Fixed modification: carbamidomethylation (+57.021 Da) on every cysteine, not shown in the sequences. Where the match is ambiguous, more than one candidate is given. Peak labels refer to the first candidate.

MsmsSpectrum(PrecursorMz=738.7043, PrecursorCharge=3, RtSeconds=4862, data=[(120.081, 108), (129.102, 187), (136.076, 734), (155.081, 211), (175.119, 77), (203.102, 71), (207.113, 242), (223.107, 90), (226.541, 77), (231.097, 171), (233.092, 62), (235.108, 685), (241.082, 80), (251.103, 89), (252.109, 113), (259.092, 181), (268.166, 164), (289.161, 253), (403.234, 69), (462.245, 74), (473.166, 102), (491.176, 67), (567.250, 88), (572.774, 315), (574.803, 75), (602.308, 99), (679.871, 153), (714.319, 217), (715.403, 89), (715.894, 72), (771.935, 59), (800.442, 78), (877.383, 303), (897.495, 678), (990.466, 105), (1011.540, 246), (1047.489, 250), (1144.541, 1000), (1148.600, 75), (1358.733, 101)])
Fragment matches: y1 +R = 175.119, y7 = 800.442, y8 +P = 897.495, y9 +N = 1011.540, y10 +H = 1148.600, y10(2+) = 574.803, y12 +PL = 1358.733, y12(2+) = 679.871, y14(2+) +LA = 771.935, b2 +EE = 259.092, b2-18 = 241.082, b4-18 = 491.176, a2 = 231.097, int(PLHN) = 462.245, immonium Y = 136.076
Possible peptides:
  EEYSYLAPLHNPPNIMGIR, probability 99%
PTMs: none; Calculated mass: 2213.0939 Da; Mass error: -1.3 ppm; Cleavages seen: 8 of 18; Protein match: Acetate kinase (ackA, H9UAT5); Peptide ends: one end was not made by the enzyme; Stretches of unproven order: Y3-Y5, L6-A7, P8-L9, P13-I18

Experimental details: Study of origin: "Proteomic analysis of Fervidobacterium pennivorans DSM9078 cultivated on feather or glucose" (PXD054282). Species sampled: Fervidobacterium pennivorans DSM 9078. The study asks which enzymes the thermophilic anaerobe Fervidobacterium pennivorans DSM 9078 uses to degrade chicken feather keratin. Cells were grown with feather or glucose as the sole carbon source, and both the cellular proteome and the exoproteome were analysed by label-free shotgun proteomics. Experimental condition: strain: DSM 9078; genome: CP003260. Proteins were digested with trypsin. Spectra from Orbitrap Exploris 480.